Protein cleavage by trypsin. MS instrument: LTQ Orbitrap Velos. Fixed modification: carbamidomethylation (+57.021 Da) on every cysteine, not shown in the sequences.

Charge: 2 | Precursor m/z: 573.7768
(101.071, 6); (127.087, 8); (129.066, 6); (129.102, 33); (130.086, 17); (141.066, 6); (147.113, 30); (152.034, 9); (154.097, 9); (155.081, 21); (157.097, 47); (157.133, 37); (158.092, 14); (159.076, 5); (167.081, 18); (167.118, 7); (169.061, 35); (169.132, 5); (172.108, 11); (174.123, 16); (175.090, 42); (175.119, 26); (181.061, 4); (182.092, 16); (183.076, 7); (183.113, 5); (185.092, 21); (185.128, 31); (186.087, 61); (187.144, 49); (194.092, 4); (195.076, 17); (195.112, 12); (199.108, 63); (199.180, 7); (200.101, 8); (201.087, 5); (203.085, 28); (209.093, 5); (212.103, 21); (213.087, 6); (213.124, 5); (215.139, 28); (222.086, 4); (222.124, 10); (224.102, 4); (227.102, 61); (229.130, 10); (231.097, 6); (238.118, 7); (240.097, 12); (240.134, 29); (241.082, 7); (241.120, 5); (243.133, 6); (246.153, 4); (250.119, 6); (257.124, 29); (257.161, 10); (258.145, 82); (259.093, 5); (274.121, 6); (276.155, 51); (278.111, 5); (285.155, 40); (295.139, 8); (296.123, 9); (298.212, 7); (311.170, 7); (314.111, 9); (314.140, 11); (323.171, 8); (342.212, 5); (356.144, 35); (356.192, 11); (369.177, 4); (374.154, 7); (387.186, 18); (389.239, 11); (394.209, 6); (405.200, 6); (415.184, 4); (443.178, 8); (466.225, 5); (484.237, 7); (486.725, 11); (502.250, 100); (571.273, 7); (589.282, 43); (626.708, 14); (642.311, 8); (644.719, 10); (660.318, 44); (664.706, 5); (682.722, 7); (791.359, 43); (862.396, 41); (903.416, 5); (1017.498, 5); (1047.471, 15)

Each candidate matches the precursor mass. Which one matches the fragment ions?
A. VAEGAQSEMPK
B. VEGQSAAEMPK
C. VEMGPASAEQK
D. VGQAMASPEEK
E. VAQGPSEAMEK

Choice D, VGQAMASPEEK.

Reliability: firm, 99%
Peaks accounted for:
  101.071 Q immonium
  129.102 a2
  130.086 y1-NH3
  147.113 y1
  157.097 b2
  257.124 internal-GQA
  257.161 a3
  258.145 y2-H2O
  274.121 internal-AMA
  276.155 y2
  285.155 b3
  356.144 internal-PEE
  356.192 b4
  387.186 y3-H2O
  405.200 y3
  443.178 internal-SPEE
  484.237 y4-H2O
  486.725 y9-H2O++
  502.250 y4
  571.273 y5-H2O
  589.282 y5
  642.311 y6-H2O
  660.318 y6
  791.359 y7
  862.396 y8
  1047.471 y10